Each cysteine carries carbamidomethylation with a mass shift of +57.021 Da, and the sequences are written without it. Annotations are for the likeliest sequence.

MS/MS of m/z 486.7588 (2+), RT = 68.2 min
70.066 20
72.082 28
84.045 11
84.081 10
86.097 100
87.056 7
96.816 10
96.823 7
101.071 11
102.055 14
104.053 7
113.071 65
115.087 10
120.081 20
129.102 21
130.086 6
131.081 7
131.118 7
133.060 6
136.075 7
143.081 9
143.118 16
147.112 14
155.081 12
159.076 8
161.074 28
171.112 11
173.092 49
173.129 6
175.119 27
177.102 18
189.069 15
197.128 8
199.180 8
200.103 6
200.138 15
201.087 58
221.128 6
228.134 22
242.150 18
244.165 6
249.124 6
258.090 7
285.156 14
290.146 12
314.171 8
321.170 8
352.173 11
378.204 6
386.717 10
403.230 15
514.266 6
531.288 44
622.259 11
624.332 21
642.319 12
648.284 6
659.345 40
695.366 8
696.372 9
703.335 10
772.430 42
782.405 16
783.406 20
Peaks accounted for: 84.045 = imm(E-H2O), 86.097 = imm(L/I), 101.071 = imm(Q), 102.055 = imm(E), 173.092 = a2, 175.119 = y1, 201.087 = b2, 242.150 = internal-LQ, 290.146 = y2, 314.171 = b3, 321.170 = y5-H2O^2, 378.204 = y6-NH3^2, 386.717 = y6^2, 403.230 = y3, 514.266 = y4-NH3, 531.288 = y4, 642.319 = y5-NH3, 659.345 = y5, 772.430 = y6
Best candidate: AELQQLDR
Match confidence: almost certain
Next best: nothing close
Elemental formula: C40H69N13O15
Calculated monoisotopic mass: 971.5036 Da
Precursor mass error: -0.6 ppm
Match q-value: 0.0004
Neutral mass: 971.503 Da
Residues the ladder does not order: A1-E2

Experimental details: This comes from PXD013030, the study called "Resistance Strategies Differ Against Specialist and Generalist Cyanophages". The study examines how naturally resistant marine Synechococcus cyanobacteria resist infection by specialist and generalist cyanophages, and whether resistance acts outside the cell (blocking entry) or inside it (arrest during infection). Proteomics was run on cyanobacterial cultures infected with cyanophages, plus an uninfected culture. Recorded for this sample: organism: Synechococcus; treatment: cyanophage infection. Digested with trypsin. Instrument: Q Exactive; fragmentation: HCD.